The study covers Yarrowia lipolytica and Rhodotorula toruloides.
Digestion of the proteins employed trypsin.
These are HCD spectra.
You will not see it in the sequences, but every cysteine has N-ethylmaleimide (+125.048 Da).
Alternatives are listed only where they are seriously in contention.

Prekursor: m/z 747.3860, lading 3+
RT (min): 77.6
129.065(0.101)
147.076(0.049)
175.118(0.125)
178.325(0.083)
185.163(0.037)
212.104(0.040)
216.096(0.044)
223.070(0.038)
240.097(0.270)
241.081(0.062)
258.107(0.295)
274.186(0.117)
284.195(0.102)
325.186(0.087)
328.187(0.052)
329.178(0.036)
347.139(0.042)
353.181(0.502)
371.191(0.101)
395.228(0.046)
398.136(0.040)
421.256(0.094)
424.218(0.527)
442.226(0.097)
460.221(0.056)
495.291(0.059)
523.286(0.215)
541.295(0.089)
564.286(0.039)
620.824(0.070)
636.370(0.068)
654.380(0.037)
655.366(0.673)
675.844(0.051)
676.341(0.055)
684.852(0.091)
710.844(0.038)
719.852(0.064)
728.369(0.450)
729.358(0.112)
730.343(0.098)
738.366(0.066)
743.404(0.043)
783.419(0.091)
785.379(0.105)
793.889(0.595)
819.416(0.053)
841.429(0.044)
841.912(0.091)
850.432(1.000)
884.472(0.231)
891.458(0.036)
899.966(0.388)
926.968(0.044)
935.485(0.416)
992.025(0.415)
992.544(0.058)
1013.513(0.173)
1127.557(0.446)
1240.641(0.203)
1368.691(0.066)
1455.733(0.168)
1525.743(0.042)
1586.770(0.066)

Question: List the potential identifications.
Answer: EQLAVLMSQLNETQPHFVR
Estimated confidence: very strong, 99%

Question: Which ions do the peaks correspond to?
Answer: y14++ (850.43), y5+ (655.37), y13++ (793.89), b4-H2O+ (424.22), b3-H2O+ (353.18), y12++ (728.37), y9+ (1127.56), y16++ (935.49), y17++ (992.03), y15++ (899.97), b2+ (258.11), b2-H2O+ (240.10), y7+ (884.47), b5-H2O+ (523.29), y10+ (1240.64), y8+ (1013.51), y12+ (1455.73), y1+ (175.12), y2+ (274.19), y13-NH3++ (785.38), internal LAV (284.20), b3+ (371.19), b4+ (442.23), y3+ (421.26), y11++ (684.85), y14-NH3++ (841.91), y6+ (783.42), b5+ (541.30), y10++ (620.82), b6-H2O+ (636.37), y11+ (1368.69), y13+ (1586.77), y12-NH3++ (719.85), b2-NH3+ (241.08), internal LMSQ (460.22), y11-NH3++ (676.34), y5++ (328.19), y11-H2O++ (675.84), y16-NH3++ (926.97), y14-H2O++ (841.43), internal SQ (216.10), internal MSQ (347.14), y9++ (564.29), b6+ (654.38), internal SQL (329.18), y15-NH3++ (891.46)

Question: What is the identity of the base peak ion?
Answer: m/z 850.432 corresponds to y14++, i.e. the last 14 residues (LMSQLNETQPHFVR), charge 2+.

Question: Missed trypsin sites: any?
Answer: No.

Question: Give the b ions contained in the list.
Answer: b2, b3, b4, b5 and b6.